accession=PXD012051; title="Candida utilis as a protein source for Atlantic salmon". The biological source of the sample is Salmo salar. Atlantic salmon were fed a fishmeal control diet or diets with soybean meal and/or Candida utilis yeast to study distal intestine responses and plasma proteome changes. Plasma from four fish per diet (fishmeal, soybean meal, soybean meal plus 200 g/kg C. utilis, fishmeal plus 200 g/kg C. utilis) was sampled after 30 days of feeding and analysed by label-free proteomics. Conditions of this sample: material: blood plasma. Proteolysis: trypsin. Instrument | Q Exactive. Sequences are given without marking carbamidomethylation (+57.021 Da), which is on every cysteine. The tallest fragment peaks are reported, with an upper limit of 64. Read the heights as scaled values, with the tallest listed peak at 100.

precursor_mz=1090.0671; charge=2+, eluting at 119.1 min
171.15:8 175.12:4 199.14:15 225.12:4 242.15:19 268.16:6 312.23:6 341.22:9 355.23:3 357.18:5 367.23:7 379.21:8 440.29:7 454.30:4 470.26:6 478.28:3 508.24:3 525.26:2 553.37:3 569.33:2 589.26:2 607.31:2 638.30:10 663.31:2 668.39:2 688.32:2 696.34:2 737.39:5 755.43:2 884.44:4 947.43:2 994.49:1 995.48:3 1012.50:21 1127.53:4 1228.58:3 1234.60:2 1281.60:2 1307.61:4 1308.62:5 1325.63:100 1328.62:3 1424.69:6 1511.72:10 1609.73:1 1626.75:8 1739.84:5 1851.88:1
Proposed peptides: {"VVLQLDSVPTDQFVCVGFR": "firm"}
Chemical formula: C98H155N25O29S
Theoretical neutral mass: 2178.1143 Da
Explained intensity: 87%
Bond coverage: 15 of 18
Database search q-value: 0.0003
From protein: Complement C5 isoform X1 (c5, A0A1S3PRG9)
Position in protein: 1474-1492
Species: Salmo salar
Measured neutral mass: 2178.120 Da
Residues the ladder does not order: F13-V14, G17-F18
Matched peaks:
- 175.12: y1
- 379.21: y3
- 478.28: y4
- 638.30: y5
- 884.44: y7
- 1012.50: y8
- 1127.53: y9
- 1228.58: y10
- 1325.63: y11
- 663.31: y11++
- 1424.69: y12
- 1511.72: y13
- 1626.75: y14
- 1739.84: y15
- 199.14: b2
- 312.23: b3
- 440.29: b4
- 553.37: b5
- 668.39: b6
- 755.43: b7
- 995.48: y8-NH3
- 1307.61: y11-H2O
- 1609.73: y14-NH3
- 171.15: a2
- 242.15: LQ internal
- 341.22: VLQ internal
- 355.23: LQL internal
- 357.18: QLD internal
- 454.30: VLQL internal
- 470.26: LQLD internal
- 589.26: PTDQF internal
- 688.32: PTDQFV internal
- 1308.62: y11-H2O isotope